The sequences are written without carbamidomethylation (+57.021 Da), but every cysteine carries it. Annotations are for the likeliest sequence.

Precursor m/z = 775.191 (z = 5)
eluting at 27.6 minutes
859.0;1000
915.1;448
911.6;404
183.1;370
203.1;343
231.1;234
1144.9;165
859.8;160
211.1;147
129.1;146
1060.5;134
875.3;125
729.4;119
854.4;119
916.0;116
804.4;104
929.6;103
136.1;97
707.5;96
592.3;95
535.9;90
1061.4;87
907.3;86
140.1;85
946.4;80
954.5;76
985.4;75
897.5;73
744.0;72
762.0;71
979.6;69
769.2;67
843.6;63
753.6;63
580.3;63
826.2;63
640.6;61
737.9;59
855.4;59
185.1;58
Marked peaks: y4 580.3 | y6 +SH 804.4 | y7 +A 875.3 | y8 +A 946.4 | y9 +N 1060.5 | y16²⁺ 915.1 | y18³⁺ +YK 707.5 | y21³⁺ +NIE 826.2 | y22³⁺ +V 859.0 | y25³⁺ +HQL 985.4 | y29³⁺ 1144.9 | b2 +TE 231.1 | a2 203.1 | immonium Y 136.1 | y9 13C 1061.4
Putative peptide: TEPLPDEHHQLVNIEYKPTVTQLENAASHYLER [very likely, 90%]
Share of listed intensity explained: 52%; Bonds covered: 12 of 32; Protein match: LD40415p (Dmel\CG14005, Q9VMM4); Residues: 163-195; Measured neutral mass: 3870.919 Da

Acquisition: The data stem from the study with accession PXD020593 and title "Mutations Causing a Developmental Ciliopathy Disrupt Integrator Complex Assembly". The study's record names Drosophila melanogaster and Homo sapiens. The sample: strain: S2. Digestion was done with trypsin. The experiment used Orbitrap Fusion as its mass spectrometer. Fragment tolerance: 0.5 m/z.